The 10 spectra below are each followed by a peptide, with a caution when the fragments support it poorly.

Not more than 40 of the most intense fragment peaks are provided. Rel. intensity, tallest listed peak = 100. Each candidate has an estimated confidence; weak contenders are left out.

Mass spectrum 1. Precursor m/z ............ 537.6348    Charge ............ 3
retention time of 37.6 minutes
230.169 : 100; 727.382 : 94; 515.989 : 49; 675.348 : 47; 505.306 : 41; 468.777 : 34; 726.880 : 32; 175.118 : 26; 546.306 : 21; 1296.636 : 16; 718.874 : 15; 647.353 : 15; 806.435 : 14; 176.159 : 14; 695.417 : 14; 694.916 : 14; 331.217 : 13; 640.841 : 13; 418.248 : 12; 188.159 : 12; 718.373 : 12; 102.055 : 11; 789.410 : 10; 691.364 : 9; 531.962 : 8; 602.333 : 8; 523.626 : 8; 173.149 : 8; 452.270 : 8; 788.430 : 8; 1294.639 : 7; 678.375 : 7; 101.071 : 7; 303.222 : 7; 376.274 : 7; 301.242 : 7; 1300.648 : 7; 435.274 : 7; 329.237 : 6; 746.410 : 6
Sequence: (tmt)-TSQEIQM(diox)K(tmt)R, low, 45%; else (tmt)-TSQELQM(diox)K(tmt)R, low, 45%
Peak labels under the best match:
230.169 : 100 whole tag; 727.382 : 94 none; 515.989 : 49 none; 675.348 : 47 b4; 505.306 : 41 none; 468.777 : 34 y5^2; 726.880 : 32 none; 175.118 : 26 y1; 546.306 : 21 b3; 1296.636 : 16 none; 718.874 : 15 none; 647.353 : 15 a4; 806.435 : 14 y4-17; 176.159 : 14 none; 695.417 : 14 none; 694.916 : 14 none; 331.217 : 13 b1; 640.841 : 13 y8^2; 418.248 : 12 b2; 188.159 : 12 none; 718.373 : 12 none; 102.055 : 11 imm(E); 789.410 : 10 none; 691.364 : 9 none; 531.962 : 8 parent-17^3; 602.333 : 8 none; 523.626 : 8 none; 173.149 : 8 none; 452.270 : 8 none; 788.430 : 8 b5; 1294.639 : 7 none; 678.375 : 7 y3-17; 101.071 : 7 imm(Q); 303.222 : 7 a1; 376.274 : 7 none; 301.242 : 7 none; 1300.648 : 7 none; 435.274 : 7 none; 329.237 : 6 none; 746.410 : 6 none

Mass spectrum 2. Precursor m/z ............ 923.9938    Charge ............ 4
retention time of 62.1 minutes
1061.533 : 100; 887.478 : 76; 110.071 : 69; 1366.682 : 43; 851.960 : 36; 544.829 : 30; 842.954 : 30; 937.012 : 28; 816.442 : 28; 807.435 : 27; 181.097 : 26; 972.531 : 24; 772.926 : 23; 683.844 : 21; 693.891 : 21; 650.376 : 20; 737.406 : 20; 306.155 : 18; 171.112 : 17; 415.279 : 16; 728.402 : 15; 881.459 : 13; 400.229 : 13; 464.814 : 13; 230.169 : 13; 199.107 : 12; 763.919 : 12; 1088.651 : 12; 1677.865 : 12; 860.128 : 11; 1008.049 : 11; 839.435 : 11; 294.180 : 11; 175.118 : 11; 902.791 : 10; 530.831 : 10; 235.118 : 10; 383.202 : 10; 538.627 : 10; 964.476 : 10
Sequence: (tmt)-LK(tmt)EVC(cam)PNSSASAAVAAPTLPAHPSTFTQPQR via the M+1 peak, very high, 99%
Elemental formula: C156[13C]8H265N43[15N]2O49S
Species: Mus musculus
Peak labels:
1061.533 : 100 y9; 887.478 : 76 b13^2; 110.071 : 69 imm(H); 1366.682 : 43 y12; 851.960 : 36 b12^2; 544.829 : 30 b5^2; 842.954 : 30 b12-18^2; 937.012 : 28 b14^2; 816.442 : 28 b11^2; 807.435 : 27 b11-18^2; 181.097 : 26 int PT-18; 972.531 : 24 b15^2; 772.926 : 23 b10^2; 683.844 : 21 y12^2; 693.891 : 21 b8^2; 650.376 : 20 b7^2; 737.406 : 20 b9^2; 306.155 : 18 int PAH; 171.112 : 17 int AV; 415.279 : 16 b3^2; 728.402 : 15 b9-18^2; 881.459 : 13 none; 400.229 : 13 y3; 464.814 : 13 b4^2; 230.169 : 13 whole tag; 199.107 : 12 int PT; 763.919 : 12 b10-18^2; 1088.651 : 12 b5; 1677.865 : 12 y15; 860.128 : 11 none; 1008.049 : 11 b16^2; 839.435 : 11 y15^2; 294.180 : 11 none; 175.118 : 11 y1; 902.791 : 10 none; 530.831 : 10 none; 235.118 : 10 int HP; 383.202 : 10 y3-17; 538.627 : 10 none; 964.476 : 10 y8

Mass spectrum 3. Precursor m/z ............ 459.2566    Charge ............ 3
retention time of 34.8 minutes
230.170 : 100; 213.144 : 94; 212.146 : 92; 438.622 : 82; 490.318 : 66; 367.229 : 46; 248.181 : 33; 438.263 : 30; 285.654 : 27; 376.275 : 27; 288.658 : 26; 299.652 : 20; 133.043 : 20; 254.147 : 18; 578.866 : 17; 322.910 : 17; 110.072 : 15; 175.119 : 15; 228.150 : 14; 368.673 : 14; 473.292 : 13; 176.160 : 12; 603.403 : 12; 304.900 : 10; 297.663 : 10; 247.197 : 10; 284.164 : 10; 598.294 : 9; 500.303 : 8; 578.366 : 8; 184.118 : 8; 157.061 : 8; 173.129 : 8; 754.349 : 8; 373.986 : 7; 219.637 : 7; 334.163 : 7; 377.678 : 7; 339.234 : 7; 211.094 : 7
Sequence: (tmt)-HAC(cam)SSINK(tmt) via the M+1 peak, very high, 99%
Elemental formula: C52[13C]8H101N15[15N]2O17S
Species: Mus musculus
Peak labels:
230.170 : 100 whole tag; 213.144 : 94 none; 212.146 : 92 none; 438.622 : 82 none; 490.318 : 66 y2; 367.229 : 46 b1; 248.181 : 33 none; 438.263 : 30 b2; 285.654 : 27 none; 376.275 : 27 y1; 288.658 : 26 none; 299.652 : 20 b3^2; 133.043 : 20 imm(C(cam)); 254.147 : 18 none; 578.866 : 17 none; 322.910 : 17 none; 110.072 : 15 imm(H); 175.119 : 15 none; 228.150 : 14 none; 368.673 : 14 none; 473.292 : 13 y2-17; 176.160 : 12 none; 603.403 : 12 y3; 304.900 : 10 none; 297.663 : 10 none; 247.197 : 10 none; 284.164 : 10 none; 598.294 : 9 b3; 500.303 : 8 none; 578.366 : 8 none; 184.118 : 8 b1^2; 157.061 : 8 none; 173.129 : 8 none; 754.349 : 8 b5-18; 373.986 : 7 none; 219.637 : 7 b2^2; 334.163 : 7 b4-18^2; 377.678 : 7 b5-18^2; 339.234 : 7 a1; 211.094 : 7 none

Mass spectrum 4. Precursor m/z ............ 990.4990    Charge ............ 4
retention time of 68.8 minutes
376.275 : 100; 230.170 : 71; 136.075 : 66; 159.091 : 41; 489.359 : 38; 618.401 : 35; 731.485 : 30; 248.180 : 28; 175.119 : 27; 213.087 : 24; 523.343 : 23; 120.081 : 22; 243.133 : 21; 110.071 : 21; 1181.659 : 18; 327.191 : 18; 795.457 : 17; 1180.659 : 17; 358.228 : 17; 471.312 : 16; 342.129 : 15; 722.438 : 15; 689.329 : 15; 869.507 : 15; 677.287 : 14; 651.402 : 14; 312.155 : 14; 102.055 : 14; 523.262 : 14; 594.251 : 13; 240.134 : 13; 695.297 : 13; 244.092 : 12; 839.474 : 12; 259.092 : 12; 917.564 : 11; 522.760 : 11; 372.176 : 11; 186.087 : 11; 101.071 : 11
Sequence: (tmt)-QLPVAHRPSVFQSPDDDEEEDYEQWLEIK(tmt) via the M+1 peak, high, 85%
Elemental formula: C171[13C]8H267N41[15N]2O58
Species: Mus musculus
Peak labels:
376.275 : 100 y1; 230.170 : 71 whole tag; 136.075 : 66 imm(Y); 159.091 : 41 imm(W); 489.359 : 38 y2; 618.401 : 35 y3; 731.485 : 30 y4; 248.180 : 28 none; 175.119 : 27 none; 213.087 : 24 int PD; 523.343 : 23 none; 120.081 : 22 imm(F); 243.133 : 21 int LE; 110.071 : 21 imm(H); 1181.659 : 18 none; 327.191 : 18 none; 795.457 : 17 b12^2; 1180.659 : 17 none; 358.228 : 17 b1; 471.312 : 16 b2; 342.129 : 15 none; 722.438 : 15 none; 689.329 : 15 none; 869.507 : 15 none; 677.287 : 14 none; 651.402 : 14 none; 312.155 : 14 none; 102.055 : 14 imm(E); 523.262 : 14 none; 594.251 : 13 none; 240.134 : 13 none; 695.297 : 13 none; 244.092 : 12 none; 839.474 : 12 none; 259.092 : 12 int EE; 917.564 : 11 y5; 522.760 : 11 none; 372.176 : 11 none; 186.087 : 11 none; 101.071 : 11 imm(Q)

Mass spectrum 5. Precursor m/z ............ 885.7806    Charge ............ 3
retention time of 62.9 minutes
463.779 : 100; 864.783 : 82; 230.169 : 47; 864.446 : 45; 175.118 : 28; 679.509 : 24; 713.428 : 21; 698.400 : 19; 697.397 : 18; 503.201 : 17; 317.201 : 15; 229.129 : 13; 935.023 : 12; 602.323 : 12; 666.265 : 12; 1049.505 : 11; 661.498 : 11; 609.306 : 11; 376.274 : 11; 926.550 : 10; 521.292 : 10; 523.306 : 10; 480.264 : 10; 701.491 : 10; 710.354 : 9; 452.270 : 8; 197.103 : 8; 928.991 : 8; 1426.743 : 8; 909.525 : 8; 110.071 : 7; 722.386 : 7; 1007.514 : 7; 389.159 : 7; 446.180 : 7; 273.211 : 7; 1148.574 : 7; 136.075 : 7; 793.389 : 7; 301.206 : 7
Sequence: (tmt)-SYETM(ox)AGAGVPFSAN(deam)GRPLASGIR, high, 90%
Elemental formula: C112[13C]4H184N31[15N]O37S
Precursor error: -4.7 ppm
Species: Mus musculus
Peak labels:
463.779 : 100 y9^2; 864.783 : 82 parent-64^3 isotope; 230.169 : 47 whole tag; 864.446 : 45 parent-64^3; 175.118 : 28 y1; 679.509 : 24 none; 713.428 : 21 y7; 698.400 : 19 none; 697.397 : 18 none; 503.201 : 17 none; 317.201 : 15 b1; 229.129 : 13 none; 935.023 : 12 none; 602.323 : 12 none; 666.265 : 12 none; 1049.505 : 11 b9-64; 661.498 : 11 none; 609.306 : 11 b3; 376.274 : 11 none; 926.550 : 10 y9; 521.292 : 10 y10^2; 523.306 : 10 none; 480.264 : 10 b2; 701.491 : 10 none; 710.354 : 9 b4; 452.270 : 8 a2; 197.103 : 8 none; 928.991 : 8 none; 1426.743 : 8 y14-17; 909.525 : 8 y9-17; 110.071 : 7 none; 722.386 : 7 y14^2; 1007.514 : 7 none; 389.159 : 7 none; 446.180 : 7 none; 273.211 : 7 none; 1148.574 : 7 b10-64; 136.075 : 7 imm(Y); 793.389 : 7 b5-64; 301.206 : 7 none

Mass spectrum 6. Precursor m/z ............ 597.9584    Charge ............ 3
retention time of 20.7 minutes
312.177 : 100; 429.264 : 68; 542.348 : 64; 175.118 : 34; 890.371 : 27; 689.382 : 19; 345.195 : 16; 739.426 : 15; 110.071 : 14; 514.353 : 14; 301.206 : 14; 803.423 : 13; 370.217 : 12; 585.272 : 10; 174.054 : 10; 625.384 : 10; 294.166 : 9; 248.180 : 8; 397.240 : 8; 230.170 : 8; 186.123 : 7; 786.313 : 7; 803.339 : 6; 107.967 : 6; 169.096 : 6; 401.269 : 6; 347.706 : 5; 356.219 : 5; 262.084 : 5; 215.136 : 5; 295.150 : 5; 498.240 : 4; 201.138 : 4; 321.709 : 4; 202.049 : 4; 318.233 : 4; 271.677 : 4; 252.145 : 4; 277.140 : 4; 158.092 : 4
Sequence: (tmt)-AQIM(ox)NVSW(diox)SADHR, high, 90%
Elemental formula: C72[13C]4H119N22[15N]O25S
Precursor error: -2.2 ppm
Species: Mus musculus
Peak labels:
312.177 : 100 y2; 429.264 : 68 b2; 542.348 : 64 b3; 175.118 : 34 y1; 890.371 : 27 y7; 689.382 : 19 b4; 345.195 : 16 none; 739.426 : 15 b5-64; 110.071 : 14 imm(H); 514.353 : 14 a3; 301.206 : 14 b1; 803.423 : 13 b5; 370.217 : 12 none; 585.272 : 10 y5; 174.054 : 10 none; 625.384 : 10 b4-64; 294.166 : 9 y2-18; 248.180 : 8 none; 397.240 : 8 none; 230.170 : 8 whole tag; 186.123 : 7 none; 786.313 : 7 y6-17; 803.339 : 6 y6; 107.967 : 6 none; 169.096 : 6 none; 401.269 : 6 a2; 347.706 : 5 none; 356.219 : 5 none; 262.084 : 5 int M(ox)N; 215.136 : 5 none; 295.150 : 5 y2-17; 498.240 : 4 y4; 201.138 : 4 none; 321.709 : 4 none; 202.049 : 4 none; 318.233 : 4 none; 271.677 : 4 none; 252.145 : 4 none; 277.140 : 4 none; 158.092 : 4 y1-17

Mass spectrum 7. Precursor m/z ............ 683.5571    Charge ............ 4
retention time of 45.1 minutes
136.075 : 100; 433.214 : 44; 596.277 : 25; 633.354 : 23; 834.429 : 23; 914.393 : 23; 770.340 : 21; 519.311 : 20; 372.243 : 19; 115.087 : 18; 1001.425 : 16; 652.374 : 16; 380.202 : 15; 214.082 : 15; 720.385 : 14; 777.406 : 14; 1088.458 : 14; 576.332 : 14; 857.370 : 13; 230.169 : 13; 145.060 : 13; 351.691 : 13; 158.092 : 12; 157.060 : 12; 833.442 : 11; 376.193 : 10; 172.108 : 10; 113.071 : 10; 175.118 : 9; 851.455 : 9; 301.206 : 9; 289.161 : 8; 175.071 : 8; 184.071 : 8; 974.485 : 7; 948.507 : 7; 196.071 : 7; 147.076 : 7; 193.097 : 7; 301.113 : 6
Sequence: (tmt)-AAFGGSGGRGSSSGGGYSSGSSSYGSGGR via the M+1 peak, very high, 99%
Elemental formula: C107[13C]4H169N36[15N]O44
Species: Homo sapiens
Peak labels:
136.075 : 100 imm(Y); 433.214 : 44 y5; 596.277 : 25 y6; 633.354 : 23 b5; 834.429 : 23 b8; 914.393 : 23 y10; 770.340 : 21 y8; 519.311 : 20 b3; 372.243 : 19 b2; 115.087 : 18 none; 1001.425 : 16 y11; 652.374 : 16 none; 380.202 : 15 none; 214.082 : 15 none; 720.385 : 14 b6; 777.406 : 14 b7; 1088.458 : 14 y12; 576.332 : 14 b4; 857.370 : 13 y9; 230.169 : 13 whole tag; 145.060 : 13 int GS; 351.691 : 13 none; 158.092 : 12 y1-17; 157.060 : 12 int SS-18; 833.442 : 11 none; 376.193 : 10 y4; 172.108 : 10 none; 113.071 : 10 none; 175.118 : 9 y1; 851.455 : 9 none; 301.206 : 9 b1; 289.161 : 8 y3; 175.071 : 8 int SS; 184.071 : 8 none; 974.485 : 7 none; 948.507 : 7 none; 196.071 : 7 none; 147.076 : 7 int SS-28; 193.097 : 7 none; 301.113 : 6 none

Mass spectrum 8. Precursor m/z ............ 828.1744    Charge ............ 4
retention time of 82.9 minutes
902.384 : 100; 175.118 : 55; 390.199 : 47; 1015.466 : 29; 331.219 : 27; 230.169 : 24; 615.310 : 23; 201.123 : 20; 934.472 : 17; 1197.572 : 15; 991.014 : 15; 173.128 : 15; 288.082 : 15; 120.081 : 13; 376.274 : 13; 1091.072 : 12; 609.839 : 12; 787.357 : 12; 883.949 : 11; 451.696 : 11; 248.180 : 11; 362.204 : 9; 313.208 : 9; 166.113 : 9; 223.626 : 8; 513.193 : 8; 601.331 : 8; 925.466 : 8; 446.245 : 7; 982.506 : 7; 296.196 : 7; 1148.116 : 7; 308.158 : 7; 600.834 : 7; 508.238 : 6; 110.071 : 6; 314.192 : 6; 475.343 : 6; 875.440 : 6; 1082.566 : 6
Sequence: (tmt)-C(cam)PQGDDILSILTGVNYDVSNK(tmt)DDRR via the M+1 peak, very high, 99%
Elemental formula: C134[13C]8H232N38[15N]2O48S
Species: Mus musculus
Peak labels:
902.384 : 100 b6; 175.118 : 55 y1; 390.199 : 47 b1; 1015.466 : 29 b7; 331.219 : 27 y2; 230.169 : 24 whole tag; 615.310 : 23 b3; 201.123 : 20 int LS; 934.472 : 17 y14^2; 1197.572 : 15 b9-18; 991.014 : 15 y15^2; 173.128 : 15 int LS-28; 288.082 : 15 int GDD; 120.081 : 13 none; 376.274 : 13 none; 1091.072 : 12 y17^2; 609.839 : 12 y8^2; 787.357 : 12 b5; 883.949 : 11 y13^2; 451.696 : 11 none; 248.180 : 11 none; 362.204 : 9 a1; 313.208 : 9 y2-18; 166.113 : 9 y2^2; 223.626 : 8 y3^2; 513.193 : 8 int PQGDD; 601.331 : 8 y8-17^2; 925.466 : 8 y14-18^2; 446.245 : 7 y3; 982.506 : 7 y15-17^2; 296.196 : 7 none; 1148.116 : 7 none; 308.158 : 7 none; 600.834 : 7 y8-18^2; 508.238 : 6 none; 110.071 : 6 none; 314.192 : 6 y2-17; 475.343 : 6 none; 875.440 : 6 y13-17^2; 1082.566 : 6 y17-17^2

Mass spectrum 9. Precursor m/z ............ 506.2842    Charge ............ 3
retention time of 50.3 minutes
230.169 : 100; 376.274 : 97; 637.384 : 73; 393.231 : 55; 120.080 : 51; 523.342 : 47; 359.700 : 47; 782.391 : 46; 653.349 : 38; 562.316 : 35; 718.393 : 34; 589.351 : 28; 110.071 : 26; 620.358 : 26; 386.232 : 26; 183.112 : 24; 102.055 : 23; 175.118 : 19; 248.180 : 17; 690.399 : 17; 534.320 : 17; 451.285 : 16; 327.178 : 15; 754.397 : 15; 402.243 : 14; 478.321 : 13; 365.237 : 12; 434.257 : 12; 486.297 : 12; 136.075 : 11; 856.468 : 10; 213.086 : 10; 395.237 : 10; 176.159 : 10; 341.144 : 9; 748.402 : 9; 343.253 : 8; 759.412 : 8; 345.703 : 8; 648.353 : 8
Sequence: (tmt)-FGQVPDQLGGLR via the M+1 peak, very low, 25%
Peak labels:
230.169 : 100 whole tag; 376.274 : 97 none; 637.384 : 73 none; 393.231 : 55 none; 120.080 : 51 imm(F); 523.342 : 47 none; 359.700 : 47 none; 782.391 : 46 none; 653.349 : 38 none; 562.316 : 35 b3; 718.393 : 34 none; 589.351 : 28 none; 110.071 : 26 none; 620.358 : 26 none; 386.232 : 26 none; 183.112 : 24 none; 102.055 : 23 none; 175.118 : 19 y1; 248.180 : 17 none; 690.399 : 17 none; 534.320 : 17 a3; 451.285 : 16 none; 327.178 : 15 none; 754.397 : 15 none; 402.243 : 14 y4; 478.321 : 13 none; 365.237 : 12 none; 434.257 : 12 b2; 486.297 : 12 none; 136.075 : 11 none; 856.468 : 10 none; 213.086 : 10 none; 395.237 : 10 none; 176.159 : 10 none; 341.144 : 9 none; 748.402 : 9 none; 343.253 : 8 none; 759.412 : 8 none; 345.703 : 8 none; 648.353 : 8 none

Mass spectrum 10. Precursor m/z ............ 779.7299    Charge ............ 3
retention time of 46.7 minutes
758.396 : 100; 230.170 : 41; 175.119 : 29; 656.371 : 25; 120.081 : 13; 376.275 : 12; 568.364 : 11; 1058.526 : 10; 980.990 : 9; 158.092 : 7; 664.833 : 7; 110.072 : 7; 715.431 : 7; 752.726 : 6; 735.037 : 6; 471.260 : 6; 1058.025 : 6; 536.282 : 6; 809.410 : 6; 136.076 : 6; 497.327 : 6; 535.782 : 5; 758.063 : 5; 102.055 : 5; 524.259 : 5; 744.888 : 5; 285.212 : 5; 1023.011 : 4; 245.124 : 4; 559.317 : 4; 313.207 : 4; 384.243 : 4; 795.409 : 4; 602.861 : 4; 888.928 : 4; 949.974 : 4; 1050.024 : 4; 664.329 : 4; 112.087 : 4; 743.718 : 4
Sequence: (tmt)-M(ox)ALAFTEQEEREPPSLSR via the M+1 peak, high, 85%
Elemental formula: C97[13C]4H163N26[15N]O34S
Species: Mus musculus
Peak labels:
758.396 : 100 parent-64^3 isotope; 230.170 : 41 whole tag; 175.119 : 29 y1; 656.371 : 25 y6; 120.081 : 13 imm(F); 376.275 : 12 none; 568.364 : 11 b4-64; 1058.526 : 10 none; 980.990 : 9 none; 158.092 : 7 y1-17; 664.833 : 7 y11^2 isotope; 110.072 : 7 none; 715.431 : 7 b5-64; 752.726 : 6 none; 735.037 : 6 none; 471.260 : 6 y8^2; 1058.025 : 6 none; 536.282 : 6 y9^2 isotope; 809.410 : 6 none; 136.076 : 6 none; 497.327 : 6 b3-64; 535.782 : 5 y9^2; 758.063 : 5 parent-64^3; 102.055 : 5 imm(E); 524.259 : 5 none; 744.888 : 5 none; 285.212 : 5 none; 1023.011 : 4 none; 245.124 : 4 y2-17; 559.317 : 4 y5; 313.207 : 4 none; 384.243 : 4 b2-64; 795.409 : 4 none; 602.861 : 4 none; 888.928 : 4 none; 949.974 : 4 none; 1050.024 : 4 none; 664.329 : 4 y11^2; 112.087 : 4 imm(R-17); 743.718 : 4 none

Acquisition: Source organism: Mus musculus. The sample: material: CD4+ T cell blasts; extract: streptavidin affinity purification; mixed: p110δ-AviTag vs control pull-down, unstimulated vs TCR-stimulated. Enzyme used for proteolysis: trypsin. The mass spectrometer used was Q Exactive Plus, with HCD as the fragmentation method.